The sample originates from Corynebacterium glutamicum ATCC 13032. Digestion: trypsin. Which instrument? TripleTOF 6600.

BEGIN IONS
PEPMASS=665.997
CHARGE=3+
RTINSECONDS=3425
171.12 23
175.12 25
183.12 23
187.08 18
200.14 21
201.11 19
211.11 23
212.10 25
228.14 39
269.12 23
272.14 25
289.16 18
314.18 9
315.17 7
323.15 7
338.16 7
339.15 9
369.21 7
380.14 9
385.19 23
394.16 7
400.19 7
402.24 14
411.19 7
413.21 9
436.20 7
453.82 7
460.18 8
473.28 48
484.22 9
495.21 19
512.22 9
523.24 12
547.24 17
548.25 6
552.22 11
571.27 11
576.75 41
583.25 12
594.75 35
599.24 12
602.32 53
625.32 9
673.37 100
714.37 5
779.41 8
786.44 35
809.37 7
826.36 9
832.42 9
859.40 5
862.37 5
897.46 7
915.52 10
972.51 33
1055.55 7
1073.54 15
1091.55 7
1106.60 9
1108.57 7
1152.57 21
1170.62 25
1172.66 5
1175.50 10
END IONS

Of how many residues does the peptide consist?
Residues: 20.

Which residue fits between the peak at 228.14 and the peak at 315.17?
The spacing comes out at 87.03. That corresponds to serine (S), residue mass 87.03.

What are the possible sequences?
  NLSPNGGGEPTGELAEAINR (99%)

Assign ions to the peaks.
y1 = 175.12, a2 = 200.14, b2-17 = 211.11, int PN = 212.10, b2 = 228.14, int PNG = 269.12, y2-17 = 272.14, y2 = 289.16, b3 = 315.17, y3 = 402.24, y4 = 473.28, y5 = 602.32, y6 = 673.37, y7 = 786.44, b9 = 826.36, y17-18^2+ = 832.42, y8-18 = 897.46, y9 = 972.51, y10-18 = 1055.55, y10 = 1073.54, y11 = 1170.62

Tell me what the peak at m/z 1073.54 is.
Assignment for m/z 1073.54: y10, i.e. the last 10 residues (TGELAEAINR), charge 1+.